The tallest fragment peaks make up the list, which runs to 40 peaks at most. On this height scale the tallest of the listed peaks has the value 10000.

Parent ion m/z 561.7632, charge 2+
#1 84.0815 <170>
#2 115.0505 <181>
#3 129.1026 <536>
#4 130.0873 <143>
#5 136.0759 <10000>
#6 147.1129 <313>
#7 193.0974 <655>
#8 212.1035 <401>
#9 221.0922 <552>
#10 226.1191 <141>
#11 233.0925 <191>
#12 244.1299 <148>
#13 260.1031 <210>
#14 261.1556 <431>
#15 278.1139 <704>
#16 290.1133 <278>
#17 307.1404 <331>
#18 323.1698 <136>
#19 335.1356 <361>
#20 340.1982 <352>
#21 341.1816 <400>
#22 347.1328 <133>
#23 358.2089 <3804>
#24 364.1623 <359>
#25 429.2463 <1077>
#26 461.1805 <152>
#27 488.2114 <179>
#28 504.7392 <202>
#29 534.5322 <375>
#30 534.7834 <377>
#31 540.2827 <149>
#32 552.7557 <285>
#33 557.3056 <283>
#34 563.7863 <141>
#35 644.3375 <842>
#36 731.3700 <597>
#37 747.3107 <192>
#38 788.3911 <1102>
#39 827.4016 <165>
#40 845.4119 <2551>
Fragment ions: immonium K-NH3 = 84.0815, b(2) = 115.0505, y(1)-H2O = 129.1026, y(1)-NH3 = 130.0873, immonium Y = 136.0759, y(1) = 147.1129, int GY-CO = 193.0974, int PN = 212.1035, int GY = 221.0922, y(2)-NH3 = 244.1299, b(3)-H2O = 260.1031, y(2) = 261.1556, b(3) = 278.1139, a(4) = 307.1404, b(4) = 335.1356, y(3)-H2O = 340.1982, y(3)-NH3 = 341.1816, y(3) = 358.2089, y(4) = 429.2463, b(6)-H2O = 461.1805, y(10) 2+ = 504.7392, y(5)-NH3 = 540.2827, p-H2O 2+ = 552.7557, y(5) = 557.3056, y(6) = 644.3375, y(7) = 731.3700, b(9)-H2O = 747.3107, y(8) = 788.3911, y(9)-H2O = 827.4016, y(9) = 845.4119
Peptide candidates: {"GGYGGSSQAPNK": 0.99}
Modifications: none; Calculated monoisotopic mass: 1121.5102 Da; Mass error: +1.5 ppm; Share of listed intensity explained: 92%; Organism: Mus musculus; Observed mass: 1121.512 Da

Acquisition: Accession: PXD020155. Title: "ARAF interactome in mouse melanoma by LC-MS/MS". Sample organism: Mus musculus. The sample: strain: NRAS-mutated mouse melanoma cells; material: cultured melanoma cells; medium: HAM F-12 with 10% fetal bovine serum; extract: anti-ARAF immunoprecipitation, on-bead tryptic digest. Enzyme: trypsin. Instrument used: Q Exactive HF-X. Fragmentation used: HCD.